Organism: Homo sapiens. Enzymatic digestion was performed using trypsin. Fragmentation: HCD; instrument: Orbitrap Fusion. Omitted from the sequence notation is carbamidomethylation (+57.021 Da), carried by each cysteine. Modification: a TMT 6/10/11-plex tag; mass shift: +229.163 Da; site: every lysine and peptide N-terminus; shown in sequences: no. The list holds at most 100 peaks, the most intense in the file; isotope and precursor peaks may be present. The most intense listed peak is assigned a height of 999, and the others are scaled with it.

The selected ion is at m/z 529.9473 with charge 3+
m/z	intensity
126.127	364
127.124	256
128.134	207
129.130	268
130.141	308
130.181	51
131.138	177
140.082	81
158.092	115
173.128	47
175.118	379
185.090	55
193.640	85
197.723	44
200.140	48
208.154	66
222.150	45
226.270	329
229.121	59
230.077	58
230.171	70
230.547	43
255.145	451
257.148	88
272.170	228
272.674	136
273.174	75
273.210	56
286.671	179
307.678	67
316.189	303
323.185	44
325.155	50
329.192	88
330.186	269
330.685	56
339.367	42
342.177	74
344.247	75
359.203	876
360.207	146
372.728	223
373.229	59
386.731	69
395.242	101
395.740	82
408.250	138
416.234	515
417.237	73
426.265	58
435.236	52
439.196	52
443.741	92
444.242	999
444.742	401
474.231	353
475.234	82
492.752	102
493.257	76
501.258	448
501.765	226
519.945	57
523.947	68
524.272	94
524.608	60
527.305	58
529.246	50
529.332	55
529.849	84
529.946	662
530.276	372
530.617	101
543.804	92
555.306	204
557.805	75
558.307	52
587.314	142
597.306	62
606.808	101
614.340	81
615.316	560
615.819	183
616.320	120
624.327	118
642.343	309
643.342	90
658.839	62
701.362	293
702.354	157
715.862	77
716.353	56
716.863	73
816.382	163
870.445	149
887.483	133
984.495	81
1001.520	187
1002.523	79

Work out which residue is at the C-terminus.
That is arginine (R).

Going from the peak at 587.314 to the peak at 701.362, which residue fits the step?
Here the gap is 114.048, a match for asparagine (N) with its residue mass of 114.043.

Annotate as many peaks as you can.
175.118	y1+
272.170	y2+
359.203	y3+
474.231	y4+
587.314	y5+
701.362	y6+
816.382	y7+
193.640	b1++
222.150	b2++
286.671	b3++
330.186	b4++
386.731	b5++
887.483	b6+
444.242	b6++
1001.520	b7+
501.258	b7++
557.805	b8++
615.316	b9++
658.839	b10++
158.092	y1-NH3+
255.145	y2-NH3+
342.177	y3-NH3+
426.265	b2-NH3+
555.306	b3-NH3+
642.343	b4-NH3+
870.445	b6-NH3+
435.236	b6-H2O++
984.495	b7-NH3+
492.752	b7-NH3++
606.808	b9-NH3++
523.947	parent-H2O+++
524.272	parent-NH3+++
529.946	parent+++
185.090	internal SP
230.077	internal DN
230.171	whole tag
126.127	reporter ion
127.124	reporter ion
128.134	reporter ion
129.130	reporter ion
130.141	reporter ion
131.138	reporter ion
273.174	y2+ isotope
330.685	b4++ isotope
360.207	y3+ isotope
444.742	b6++ isotope
475.234	y4+ isotope
493.257	b7-NH3++ isotope
501.765	b7++ isotope
524.608	parent-NH3+++ isotope
530.276	parent+++ isotope
558.307	b8++ isotope
615.819	b9++ isotope
616.320	b9++ 2nd isotope
643.342	b4-NH3+ isotope
1002.523	b7+ isotope

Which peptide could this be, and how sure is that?
RGESLDNLDSPR (confidence 0.99)